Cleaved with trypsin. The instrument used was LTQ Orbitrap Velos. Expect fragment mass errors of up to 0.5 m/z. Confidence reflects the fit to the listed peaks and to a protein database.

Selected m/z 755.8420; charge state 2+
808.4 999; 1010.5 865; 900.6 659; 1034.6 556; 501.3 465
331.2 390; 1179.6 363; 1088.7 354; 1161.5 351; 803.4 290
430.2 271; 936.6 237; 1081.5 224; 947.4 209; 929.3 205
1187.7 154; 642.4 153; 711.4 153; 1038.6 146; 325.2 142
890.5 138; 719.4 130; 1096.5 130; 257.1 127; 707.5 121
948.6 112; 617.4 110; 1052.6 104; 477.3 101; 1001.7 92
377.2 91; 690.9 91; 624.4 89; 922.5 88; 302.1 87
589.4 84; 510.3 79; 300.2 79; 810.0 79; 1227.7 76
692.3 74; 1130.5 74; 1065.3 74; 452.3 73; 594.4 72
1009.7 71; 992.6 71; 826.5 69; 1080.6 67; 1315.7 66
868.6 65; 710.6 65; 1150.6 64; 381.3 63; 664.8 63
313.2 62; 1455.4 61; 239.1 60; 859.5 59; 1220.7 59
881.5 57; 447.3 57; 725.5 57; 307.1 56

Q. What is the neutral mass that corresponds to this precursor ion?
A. M = (m/z − 1.00728) × 2 = 1509.669 Da.

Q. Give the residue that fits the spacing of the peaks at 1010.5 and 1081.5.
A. The spacing comes out at 71.0. That corresponds to alanine (A), residue mass 71.0.

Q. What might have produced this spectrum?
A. [Acetyl]-MQQAPSDC[Carbamidomethyl]VASFK [high]

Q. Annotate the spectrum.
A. 302.1 -> b(2), 381.3 -> y(3), 430.2 -> b(3), 452.3 -> y(4), 501.3 -> b(4), 711.4 -> y(6), 808.4 -> y(7)-H2O, 826.5 -> y(7), 992.6 -> y(9)-H2O, 1010.5 -> y(9), 1081.5 -> y(10), 1130.5 -> b(10)

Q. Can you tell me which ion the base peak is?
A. The annotation at m/z 808.4 is y(7)-H2O, which stands for the last 7 residues (DCVASFK), charge 1+ after loss of water.

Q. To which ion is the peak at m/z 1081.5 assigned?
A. m/z: 1081.5 | Ion: y(10) | Description: the last 10 residues (APSDCVASFK), charge 1+

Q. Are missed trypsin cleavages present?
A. No missed cleavages.

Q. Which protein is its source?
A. GTP-binding nuclear protein (RAN, B1A5Z4), residues 1 to 13 (shared; other genes: 1).